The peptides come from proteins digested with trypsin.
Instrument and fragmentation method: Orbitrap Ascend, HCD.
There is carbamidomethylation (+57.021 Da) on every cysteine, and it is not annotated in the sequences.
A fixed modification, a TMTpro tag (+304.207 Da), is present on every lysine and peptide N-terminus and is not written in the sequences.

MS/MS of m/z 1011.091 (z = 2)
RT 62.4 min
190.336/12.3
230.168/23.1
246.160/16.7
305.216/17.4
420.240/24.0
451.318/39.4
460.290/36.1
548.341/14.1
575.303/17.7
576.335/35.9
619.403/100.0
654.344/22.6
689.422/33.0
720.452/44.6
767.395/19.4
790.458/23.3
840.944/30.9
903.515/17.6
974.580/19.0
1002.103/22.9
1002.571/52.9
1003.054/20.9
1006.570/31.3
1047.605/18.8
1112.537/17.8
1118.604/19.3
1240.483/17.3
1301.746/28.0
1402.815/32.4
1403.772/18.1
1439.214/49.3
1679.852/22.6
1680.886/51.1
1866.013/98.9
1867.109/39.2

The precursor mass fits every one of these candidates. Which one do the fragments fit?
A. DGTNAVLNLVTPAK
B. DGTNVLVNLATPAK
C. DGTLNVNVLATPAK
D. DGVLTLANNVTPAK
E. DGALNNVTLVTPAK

D

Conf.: 99%
Labelled peaks: 619.403 is y3, 1002.571 is parent-NH3 2+, 720.452 is y4, 451.318 is y1, 576.335 is b3, 689.422 is b4, 1301.746 is b10, 420.240 is b1, 790.458 is b5, 1002.103 is parent-H2O 2+, 974.580 is b7, 1047.605 is y7, 548.341 is a3